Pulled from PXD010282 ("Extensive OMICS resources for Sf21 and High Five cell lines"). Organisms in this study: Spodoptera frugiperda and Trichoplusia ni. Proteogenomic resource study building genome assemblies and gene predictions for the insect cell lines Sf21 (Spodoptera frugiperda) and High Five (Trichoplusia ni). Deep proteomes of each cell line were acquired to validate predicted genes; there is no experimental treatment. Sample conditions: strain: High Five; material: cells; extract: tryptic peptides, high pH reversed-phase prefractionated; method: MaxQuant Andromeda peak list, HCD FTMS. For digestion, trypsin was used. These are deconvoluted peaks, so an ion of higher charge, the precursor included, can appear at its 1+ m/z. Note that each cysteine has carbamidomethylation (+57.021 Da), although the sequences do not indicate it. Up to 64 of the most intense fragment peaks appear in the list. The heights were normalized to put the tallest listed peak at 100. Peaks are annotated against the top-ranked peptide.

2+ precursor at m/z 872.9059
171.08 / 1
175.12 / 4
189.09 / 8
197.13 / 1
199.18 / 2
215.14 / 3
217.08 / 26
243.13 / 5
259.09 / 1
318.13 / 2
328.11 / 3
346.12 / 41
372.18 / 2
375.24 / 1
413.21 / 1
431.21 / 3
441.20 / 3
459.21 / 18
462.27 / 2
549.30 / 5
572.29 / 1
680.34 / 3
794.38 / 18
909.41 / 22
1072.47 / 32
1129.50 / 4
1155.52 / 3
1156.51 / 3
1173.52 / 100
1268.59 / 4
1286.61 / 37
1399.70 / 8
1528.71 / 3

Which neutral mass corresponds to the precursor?
1743.797 Da; that is (m/z − 1.00728) times 2.

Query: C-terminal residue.
Arginine (R)

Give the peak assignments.
y1	175.12
a2	189.09
int IT-H2O	197.13
int IT	215.14
b2	217.08
int EL	243.13
int EE	259.09
a3	318.13
b3-H2O	328.11
b3	346.12
int EEL	372.18
y3	375.24
a4	431.21
b4-H2O	441.20
b4	459.21
y4	462.27
y5	549.30
b5	572.29
y6	680.34
y7	794.38
y8	909.41
y9	1072.47
y10-H2O	1155.52
y10-NH3	1156.51
y10	1173.52
y11-H2O	1268.59
y11	1286.61
y12	1399.70

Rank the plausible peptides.
SEELITYDNMSSSLR
Est. probability: 0.99
Alternative assignments: none close

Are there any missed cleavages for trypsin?
None were missed.

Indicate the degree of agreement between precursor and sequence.
That is an error of -0.7 ppm, since the calculated m/z is 872.9065.